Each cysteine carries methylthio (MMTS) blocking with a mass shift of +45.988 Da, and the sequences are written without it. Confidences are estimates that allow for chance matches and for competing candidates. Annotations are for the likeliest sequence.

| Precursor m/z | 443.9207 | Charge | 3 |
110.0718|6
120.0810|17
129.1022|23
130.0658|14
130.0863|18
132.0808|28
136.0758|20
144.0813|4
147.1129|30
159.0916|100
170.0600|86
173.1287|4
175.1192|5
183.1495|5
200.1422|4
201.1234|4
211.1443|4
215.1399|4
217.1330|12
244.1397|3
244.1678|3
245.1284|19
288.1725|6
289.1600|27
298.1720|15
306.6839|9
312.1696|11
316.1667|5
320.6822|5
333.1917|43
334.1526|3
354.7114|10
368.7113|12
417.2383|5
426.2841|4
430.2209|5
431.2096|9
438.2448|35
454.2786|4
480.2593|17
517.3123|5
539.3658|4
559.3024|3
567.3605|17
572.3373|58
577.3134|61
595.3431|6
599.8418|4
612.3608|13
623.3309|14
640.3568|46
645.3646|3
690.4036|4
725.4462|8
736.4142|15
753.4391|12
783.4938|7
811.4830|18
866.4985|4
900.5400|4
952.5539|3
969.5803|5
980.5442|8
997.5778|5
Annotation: 159.0916 is immonium W | 577.3134 is y4 | 572.3373 is y9(2+) | 640.3568 is b5 | 333.1917 is y2 | 438.2448 is precursor-NH3(3+) | 147.1129 is y1 | 289.1600 is y4(2+) | 129.1022 is y1-H2O | 245.1284 is internal PF | 130.0863 is y1-NH3 | 120.0810 is immonium F | 480.2593 is y3 | 736.4142 is b6-NH3 | 623.3309 is b5-NH3 | 612.3608 is a5 | 368.7113 is b6-NH3(2+) | 217.1330 is internal PF-CO | 753.4391 is b6 | 312.1696 is b5-NH3(2+) | 431.2096 is internal PFW | 980.5442 is b8-NH3 | 725.4462 is a6 | 316.1667 is y2-NH3 | 430.2209 is b3 | 320.6822 is b5(2+) | 183.1495 is internal PL-CO | 417.2383 is b7-NH3(2+) | 211.1443 is internal PL | 900.5400 is y7 | 690.4036 is y5 | 454.2786 is internal SRPL | 559.3024 is y4-H2O | 244.1397 is internal SR | 334.1526 is internal FW
Best hit: WSRPLLPFWK
Estimated probability: 99%
Other candidates: none found
Elemental formula: C68H96N16O12
Theoretical neutral mass: 1328.7394 Da
Share of listed intensity explained: 68%
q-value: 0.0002
Order taken from the database: S2-R3, P4-L5

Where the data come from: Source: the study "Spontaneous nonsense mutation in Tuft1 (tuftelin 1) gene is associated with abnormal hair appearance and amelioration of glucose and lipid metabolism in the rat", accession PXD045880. The material is from Rattus norvegicus. Experimental condition: strain: BXH6 recombinant inbred; material: liver; genotype: Tuft1 nonsense mutant. Protease: trypsin. Instrument: Orbitrap Exploris 480; fragmentation: HCD.